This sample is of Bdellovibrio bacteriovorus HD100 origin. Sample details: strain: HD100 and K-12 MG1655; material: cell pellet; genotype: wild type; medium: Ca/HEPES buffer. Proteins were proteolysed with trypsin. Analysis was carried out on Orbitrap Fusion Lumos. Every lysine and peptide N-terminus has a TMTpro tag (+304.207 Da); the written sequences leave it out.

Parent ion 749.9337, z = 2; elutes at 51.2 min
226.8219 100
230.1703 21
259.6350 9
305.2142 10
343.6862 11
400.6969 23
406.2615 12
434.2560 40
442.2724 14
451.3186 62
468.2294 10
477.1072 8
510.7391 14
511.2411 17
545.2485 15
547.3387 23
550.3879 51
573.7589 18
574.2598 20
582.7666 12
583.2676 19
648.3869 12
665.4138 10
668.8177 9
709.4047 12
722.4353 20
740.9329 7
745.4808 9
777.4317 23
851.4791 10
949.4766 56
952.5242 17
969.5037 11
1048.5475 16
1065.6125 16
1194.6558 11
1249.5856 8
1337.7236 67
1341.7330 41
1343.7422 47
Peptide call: ELTEGDVK
Confidence in the match: very high
Close rivals: n/a
Modified residues: only the fixed ones; Formula: C53[13C]14H113N11[15N]4O22; Protein match: Uncharacterized protein (Bd2792, Q6MJI5); Residues: 207-214; Organism: Bdellovibrio bacteriovorus; Precursor neutral mass: 1497.853 Da
Identified fragments:
m/z 451.3186: y1
m/z 550.3879: y2
m/z 665.4138: y3
m/z 722.4353: y4
m/z 851.4791: y5
m/z 952.5242: y6
m/z 1065.6125: y7
m/z 434.2560: b1
m/z 547.3387: b2
m/z 648.3869: b3
m/z 777.4317: b4
m/z 949.4766: b6
m/z 1048.5475: b7
m/z 406.2615: a1
m/z 740.9329: parent-H2O^2+
m/z 305.2142: intact tag